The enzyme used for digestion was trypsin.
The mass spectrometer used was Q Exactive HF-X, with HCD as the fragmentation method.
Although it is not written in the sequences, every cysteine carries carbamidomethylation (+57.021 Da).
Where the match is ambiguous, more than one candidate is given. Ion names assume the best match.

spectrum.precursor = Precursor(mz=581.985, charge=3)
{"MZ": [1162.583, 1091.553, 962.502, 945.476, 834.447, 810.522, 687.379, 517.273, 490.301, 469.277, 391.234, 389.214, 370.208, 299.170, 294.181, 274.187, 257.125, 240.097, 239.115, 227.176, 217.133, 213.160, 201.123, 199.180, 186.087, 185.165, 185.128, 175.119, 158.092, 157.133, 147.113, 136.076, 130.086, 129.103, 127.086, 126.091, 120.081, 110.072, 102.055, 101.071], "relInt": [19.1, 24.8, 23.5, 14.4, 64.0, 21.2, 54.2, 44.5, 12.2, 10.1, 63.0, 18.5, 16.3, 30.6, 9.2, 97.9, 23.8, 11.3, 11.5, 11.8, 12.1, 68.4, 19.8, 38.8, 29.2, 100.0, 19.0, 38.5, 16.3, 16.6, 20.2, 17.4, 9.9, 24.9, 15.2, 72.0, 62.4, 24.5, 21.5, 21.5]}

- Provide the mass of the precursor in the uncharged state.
  Evaluating 3 × (m/z − 1.00728) gives 1742.933 Da.

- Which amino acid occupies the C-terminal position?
  It is arginine (R).

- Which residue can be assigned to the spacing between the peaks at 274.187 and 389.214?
  A residue mass of 115.027, that of aspartate (D), matches the observed gap of 115.027.

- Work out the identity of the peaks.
  y1 +R (175.119), y2 +V (274.187), y3 +D (389.214), y4 +Q (517.273), y5 +K(ac) (687.379), y6 +F (834.447), y7 +Q (962.502), y8 +E (1091.553), y9 +A (1162.583), b2 +IV (213.160), y1-NH3 (158.092), y7-NH3 (945.476), a2 (185.165), int. LA-CO (157.133), int. LA (185.128), int. AN (186.087), int. ANA (257.125), int. K(ac)Q (299.170), int. LANA (370.208), imm Q (101.071), imm E (102.055), imm F (120.081), imm K(ac)-NH3 (126.091)

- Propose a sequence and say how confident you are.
  IVLANAAEQFK(ac)QDVR [0.99]

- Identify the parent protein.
  Aconitate hydratase (sacA, Q7AKF3), residues 375 to 389.

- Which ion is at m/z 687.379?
  mz=687.379; ion=y5; description=the last 5 residues (KQDVR), charge 1+

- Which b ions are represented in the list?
  b2.